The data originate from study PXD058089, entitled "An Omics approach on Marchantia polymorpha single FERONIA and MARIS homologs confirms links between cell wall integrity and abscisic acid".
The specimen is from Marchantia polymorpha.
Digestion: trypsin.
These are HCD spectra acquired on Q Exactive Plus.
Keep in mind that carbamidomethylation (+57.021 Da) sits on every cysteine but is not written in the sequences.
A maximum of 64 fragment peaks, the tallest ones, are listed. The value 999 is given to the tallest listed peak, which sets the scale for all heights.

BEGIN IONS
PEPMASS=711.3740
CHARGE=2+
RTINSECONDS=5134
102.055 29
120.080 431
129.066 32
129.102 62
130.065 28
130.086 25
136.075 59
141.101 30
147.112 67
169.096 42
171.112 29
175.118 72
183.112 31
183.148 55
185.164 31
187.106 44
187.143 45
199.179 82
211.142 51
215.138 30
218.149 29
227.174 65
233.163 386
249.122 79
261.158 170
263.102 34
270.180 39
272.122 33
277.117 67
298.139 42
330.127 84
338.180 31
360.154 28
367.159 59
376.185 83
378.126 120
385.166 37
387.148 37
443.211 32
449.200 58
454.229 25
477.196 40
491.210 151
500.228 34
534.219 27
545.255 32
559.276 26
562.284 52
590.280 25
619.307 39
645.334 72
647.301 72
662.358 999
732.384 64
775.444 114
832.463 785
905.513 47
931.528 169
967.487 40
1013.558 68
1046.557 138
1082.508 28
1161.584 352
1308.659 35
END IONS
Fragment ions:
175.12,y1 +R
338.18,y2 +Y
662.36,y5 +PLN
775.44,y6 +I
832.46,y7 +G
931.53,y8 +V
1046.56,y9 +D
1161.58,y10 +D
1308.66,y11 +F
261.16,b2 +LF
376.19,b3 +D
491.21,b4 +D
590.28,b5 +V
647.30,b6 +G
645.33,y5-NH3
233.16,a2
562.28,a5
619.31,a6
171.11,GI internal
183.15,IP-CO internal
211.14,IP internal
263.10,FD internal
270.18,VGI internal
272.12,DVG internal
330.13,DDV internal
378.13,FDD internal
387.15,DDVG internal
477.20,FDDV internal
120.08,Imm-F
136.08,Imm-Y
Suggested sequence: LFDDVGIPLNYR
How sure: almost certain
Alternative assignments: nothing close
Modifications: none
Calculated mass: 1420.7351 Da
Precursor error: -1.1 ppm
Intensity explained: 76%
Cleavages seen: 9 of 11
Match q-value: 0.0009
Order not shown by the fragments: P8-N10